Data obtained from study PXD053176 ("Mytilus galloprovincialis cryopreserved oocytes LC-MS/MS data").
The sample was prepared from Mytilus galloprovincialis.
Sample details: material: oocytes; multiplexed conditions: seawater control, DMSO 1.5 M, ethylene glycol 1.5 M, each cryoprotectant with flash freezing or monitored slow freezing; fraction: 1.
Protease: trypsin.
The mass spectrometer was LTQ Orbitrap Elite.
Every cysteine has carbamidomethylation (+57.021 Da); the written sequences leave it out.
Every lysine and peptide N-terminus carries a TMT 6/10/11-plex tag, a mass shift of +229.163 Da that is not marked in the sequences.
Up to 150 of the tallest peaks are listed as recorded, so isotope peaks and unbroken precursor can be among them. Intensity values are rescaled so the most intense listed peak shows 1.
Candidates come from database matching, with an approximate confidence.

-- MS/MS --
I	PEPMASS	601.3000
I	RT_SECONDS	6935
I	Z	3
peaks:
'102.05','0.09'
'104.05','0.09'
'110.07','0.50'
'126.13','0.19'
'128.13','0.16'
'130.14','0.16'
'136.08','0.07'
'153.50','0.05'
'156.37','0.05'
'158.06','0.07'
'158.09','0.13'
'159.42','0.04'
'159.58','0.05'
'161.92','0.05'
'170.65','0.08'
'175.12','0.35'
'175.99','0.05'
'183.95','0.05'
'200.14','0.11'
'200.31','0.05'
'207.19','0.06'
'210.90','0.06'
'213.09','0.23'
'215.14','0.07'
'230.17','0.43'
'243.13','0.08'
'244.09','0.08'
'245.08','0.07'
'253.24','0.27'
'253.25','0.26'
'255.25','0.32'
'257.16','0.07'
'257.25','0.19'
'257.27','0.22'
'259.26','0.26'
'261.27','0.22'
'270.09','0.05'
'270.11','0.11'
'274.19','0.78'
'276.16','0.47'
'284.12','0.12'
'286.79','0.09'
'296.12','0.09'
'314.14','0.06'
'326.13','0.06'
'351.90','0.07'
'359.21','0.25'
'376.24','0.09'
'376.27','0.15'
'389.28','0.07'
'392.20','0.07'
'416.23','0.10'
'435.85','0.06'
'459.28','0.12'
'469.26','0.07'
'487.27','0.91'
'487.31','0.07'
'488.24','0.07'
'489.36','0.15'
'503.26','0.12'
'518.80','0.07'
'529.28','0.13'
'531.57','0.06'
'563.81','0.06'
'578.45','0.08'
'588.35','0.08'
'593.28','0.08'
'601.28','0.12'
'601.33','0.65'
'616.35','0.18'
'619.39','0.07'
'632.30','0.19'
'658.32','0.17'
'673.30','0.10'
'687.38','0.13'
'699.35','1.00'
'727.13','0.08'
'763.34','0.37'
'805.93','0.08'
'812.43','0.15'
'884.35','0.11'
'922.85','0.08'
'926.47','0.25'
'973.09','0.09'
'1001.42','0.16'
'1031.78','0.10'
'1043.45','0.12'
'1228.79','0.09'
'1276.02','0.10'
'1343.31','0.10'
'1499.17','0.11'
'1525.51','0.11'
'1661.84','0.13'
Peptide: EQPDLNLMNEDVR
Probability correct: 0.99
Formula: C72[13C]4H125N20[15N]O27S | Calculated mass: 1800.8879 Da | Intensity explained: 40% | Bonds covered: 9 of 12 | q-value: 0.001 | Protein's organism: Mytilus galloprovincialis | Observed mass: 1800.878 Da
Fragment matches:
102.05 imm E
104.05 imm M
126.13 reporter
128.13 reporter
130.14 reporter
158.09 y1-NH3
175.12 y1
230.17 cleaved tag
257.16 y2-NH3
274.19 y2
359.21 b1
459.28 a2
469.26 b2-H2O
487.27 b2
632.30 y5
658.32 y11^2
699.35 b4
763.34 y6
812.43 b5
926.47 b6